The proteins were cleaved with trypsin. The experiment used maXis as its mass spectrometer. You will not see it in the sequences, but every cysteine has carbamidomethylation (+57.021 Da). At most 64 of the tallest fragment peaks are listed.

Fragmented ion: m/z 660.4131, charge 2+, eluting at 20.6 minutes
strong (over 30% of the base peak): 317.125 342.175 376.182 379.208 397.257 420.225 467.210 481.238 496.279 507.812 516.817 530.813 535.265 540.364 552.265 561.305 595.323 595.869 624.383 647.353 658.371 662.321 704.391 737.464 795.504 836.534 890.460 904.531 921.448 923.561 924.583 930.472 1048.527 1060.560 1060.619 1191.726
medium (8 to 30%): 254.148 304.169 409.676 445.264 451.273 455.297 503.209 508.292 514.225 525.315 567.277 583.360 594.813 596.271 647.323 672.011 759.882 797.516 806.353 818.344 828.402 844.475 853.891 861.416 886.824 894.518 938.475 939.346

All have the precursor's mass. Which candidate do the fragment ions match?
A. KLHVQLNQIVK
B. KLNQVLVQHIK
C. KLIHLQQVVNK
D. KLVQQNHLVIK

It's B: KLNQVLVQHIK. Count of matched b and y ions: 1 for A, 11 for B, 1 for C and 3 for D.

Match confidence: firm
Marked peaks:
342.175: internal-NQV
379.208: internal-QHI
397.257: y3
508.292: y4-NH3
525.315: y4
530.813: b9^2+
583.360: b5
624.383: y5
737.464: y6
795.504: b7
836.534: y7
923.561: b8
1060.619: b9
1191.726: y10